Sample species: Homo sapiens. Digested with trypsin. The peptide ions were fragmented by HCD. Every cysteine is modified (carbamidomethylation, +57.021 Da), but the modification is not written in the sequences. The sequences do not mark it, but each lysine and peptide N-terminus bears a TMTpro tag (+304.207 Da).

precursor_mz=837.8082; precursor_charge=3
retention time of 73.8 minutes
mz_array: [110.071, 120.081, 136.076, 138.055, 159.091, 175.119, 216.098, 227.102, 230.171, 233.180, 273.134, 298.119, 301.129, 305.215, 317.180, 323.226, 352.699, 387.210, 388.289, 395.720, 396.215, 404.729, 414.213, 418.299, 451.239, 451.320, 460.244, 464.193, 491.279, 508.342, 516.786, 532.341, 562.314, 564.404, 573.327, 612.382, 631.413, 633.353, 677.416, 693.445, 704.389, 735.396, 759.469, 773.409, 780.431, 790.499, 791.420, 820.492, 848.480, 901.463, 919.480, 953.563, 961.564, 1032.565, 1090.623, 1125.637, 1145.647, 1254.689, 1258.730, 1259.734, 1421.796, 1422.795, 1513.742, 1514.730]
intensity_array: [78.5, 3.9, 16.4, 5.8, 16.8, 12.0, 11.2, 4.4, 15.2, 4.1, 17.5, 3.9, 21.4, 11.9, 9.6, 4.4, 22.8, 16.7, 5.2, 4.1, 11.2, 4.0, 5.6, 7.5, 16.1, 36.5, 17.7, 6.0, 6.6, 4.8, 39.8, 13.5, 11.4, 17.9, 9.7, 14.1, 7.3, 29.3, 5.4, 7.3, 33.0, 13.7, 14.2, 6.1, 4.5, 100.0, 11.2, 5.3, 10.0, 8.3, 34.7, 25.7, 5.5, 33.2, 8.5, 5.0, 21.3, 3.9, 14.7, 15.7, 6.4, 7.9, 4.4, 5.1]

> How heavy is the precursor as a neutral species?
2510.403 Da; that is (m/z − 1.00728) times 3.

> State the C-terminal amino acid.
K, that is, lysine.

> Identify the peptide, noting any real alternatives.
GEAAASQLILYHYPELK (prob. 99%)

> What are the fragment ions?
Imm-H 110.07
Imm-Y 136.08
int(SQ) 216.10
int(PE) 227.10
int(YH-CO) 273.13
int(YH) 301.13
whole tag 305.22
int(LYH) 414.21
y1 451.32
int(YHY) 464.19
b2 491.28
b3 562.31
y2 564.40
b4 633.35
y3 693.45
b5 704.39
b6-H2O 773.41
y4 790.50
b6 791.42
b7-H2O 901.46
b7 919.48
y5 953.56
b8 1032.57
y6 1090.62
b9 1145.65
b10 1258.73
b10 M+1 1259.73
b11 1421.80
b11 M+1 1422.80

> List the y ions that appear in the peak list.
y1, y2, y3, y4, y5 and y6.

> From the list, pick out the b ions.
b2, b3, b4, b5, b6, b7, b8, b9, b10 and b11.

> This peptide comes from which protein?
ATP synthase mitochondrial F1 complex assembly factor 1 (ATPAF1, Q5TC12), residues 231 to 247.